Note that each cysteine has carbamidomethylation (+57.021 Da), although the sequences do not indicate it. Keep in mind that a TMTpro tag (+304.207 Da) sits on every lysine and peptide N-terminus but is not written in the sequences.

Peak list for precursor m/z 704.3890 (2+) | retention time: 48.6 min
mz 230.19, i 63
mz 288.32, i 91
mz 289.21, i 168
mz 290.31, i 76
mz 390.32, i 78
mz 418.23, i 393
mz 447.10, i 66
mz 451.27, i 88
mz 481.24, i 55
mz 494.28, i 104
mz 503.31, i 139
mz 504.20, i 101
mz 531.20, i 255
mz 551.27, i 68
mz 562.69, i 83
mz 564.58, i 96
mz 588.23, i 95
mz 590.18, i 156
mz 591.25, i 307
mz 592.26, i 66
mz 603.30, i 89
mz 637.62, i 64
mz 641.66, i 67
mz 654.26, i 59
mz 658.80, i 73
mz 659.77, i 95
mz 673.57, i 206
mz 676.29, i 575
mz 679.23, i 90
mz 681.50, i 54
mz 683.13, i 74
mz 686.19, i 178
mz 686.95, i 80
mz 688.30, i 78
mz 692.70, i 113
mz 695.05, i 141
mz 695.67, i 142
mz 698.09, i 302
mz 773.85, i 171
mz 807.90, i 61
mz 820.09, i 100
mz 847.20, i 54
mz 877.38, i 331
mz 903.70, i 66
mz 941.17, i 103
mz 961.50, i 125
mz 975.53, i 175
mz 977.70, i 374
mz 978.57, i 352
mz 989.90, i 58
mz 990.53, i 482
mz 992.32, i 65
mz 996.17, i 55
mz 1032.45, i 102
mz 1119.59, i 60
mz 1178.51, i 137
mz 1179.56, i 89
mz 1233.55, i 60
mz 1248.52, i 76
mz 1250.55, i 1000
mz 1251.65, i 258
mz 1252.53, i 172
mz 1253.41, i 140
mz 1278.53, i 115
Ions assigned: 289.21 is y3; 447.10 is y5; 603.30 is y7; 877.38 is y10; 990.53 is y11; 418.23 is b1; 531.20 is b2; 588.23 is b3; 961.50 is b7; 1032.45 is b8; 1119.59 is b9; 1233.55 is b11; 390.32 is a1; 503.31 is a2; 695.67 is p-H2O++
Leading candidate: LLGGCGVASGGR
Confidence: very strong
Mass error: +0.7 ppm
Intensity explained: 26%
Bonds covered: 8 of 11
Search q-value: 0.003
Protein match: Tensin-2 (TNS2, Q63HR2)
Protein's organism: Homo sapiens
Precursor neutral mass: 1406.763 Da
Residues whose order the peaks leave open: G4-C5, G6-V7

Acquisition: The sample under study is from Homo sapiens. Proteolytic enzyme: trypsin. Recorded with CID fragmentation (instrument: Orbitrap Fusion Lumos). Expect fragment mass errors of up to 0.5 m/z.